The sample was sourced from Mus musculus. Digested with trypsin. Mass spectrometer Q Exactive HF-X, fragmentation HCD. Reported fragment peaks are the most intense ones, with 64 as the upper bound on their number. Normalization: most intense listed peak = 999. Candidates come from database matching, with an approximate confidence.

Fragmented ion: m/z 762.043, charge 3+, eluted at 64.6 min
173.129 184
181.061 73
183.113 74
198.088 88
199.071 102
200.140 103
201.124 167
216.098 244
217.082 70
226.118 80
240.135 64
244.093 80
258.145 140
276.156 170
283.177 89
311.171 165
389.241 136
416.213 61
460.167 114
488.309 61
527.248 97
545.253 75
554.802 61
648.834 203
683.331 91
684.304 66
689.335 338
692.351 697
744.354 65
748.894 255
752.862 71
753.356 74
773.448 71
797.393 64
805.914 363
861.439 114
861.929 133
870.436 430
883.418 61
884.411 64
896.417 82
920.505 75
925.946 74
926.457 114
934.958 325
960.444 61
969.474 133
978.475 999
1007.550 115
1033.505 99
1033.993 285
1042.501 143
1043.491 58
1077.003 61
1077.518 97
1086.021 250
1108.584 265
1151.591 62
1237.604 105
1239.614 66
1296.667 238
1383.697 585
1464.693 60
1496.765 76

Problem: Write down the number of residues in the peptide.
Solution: Peptide length = 20 residues.

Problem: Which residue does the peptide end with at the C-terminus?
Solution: K, lysine.

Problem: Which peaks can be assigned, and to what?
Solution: y2 +EK 276.156 | y3 +L 389.241 | y4 +V 488.309 | y6 +RE 773.448 | y8 +SF 1007.550 | y9 +T 1108.584 | y9²⁺ 554.802 | y11 +GM 1296.667 | y11²⁺ 648.834 | y12 +S 1383.697 | y12²⁺ 692.351 | y13 +I 1496.765 | y13²⁺ 748.894 | y14²⁺ +N 805.914 | y15²⁺ +E 870.436 | y16²⁺ +E 934.958 | y17²⁺ +S 978.475 | y18²⁺ +Q 1042.501 | y19²⁺ +S 1086.021 | b2 +LS 201.124 | b4 +QS 416.213 | b5 +E 545.253 | y2-H2O 258.145 | y14-NH3²⁺ 797.393 | y15-H2O²⁺ 861.439 | y15-NH3²⁺ 861.929 | y16-H2O²⁺ 925.946 | y16-NH3²⁺ 926.457 | y17-H2O²⁺ 969.474 | y18-H2O²⁺ 1033.505 | y18-NH3²⁺ 1033.993 | y19-H2O²⁺ 1077.003 | y19-NH3²⁺ 1077.518 | b2-H2O 183.113 | b3-H2O 311.171 | b5-H2O 527.248 | b8-H2O 883.418 | b8-NH3 884.411 | a2 173.129 | internal SQ-H2O 198.088 | internal SE-H2O 199.071 | internal SQ 216.098 | internal SE 217.082 | internal EN 244.093 | internal SEEN 460.167

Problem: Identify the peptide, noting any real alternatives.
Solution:
#1 LSQSEENISGMTSFREVLEK	99%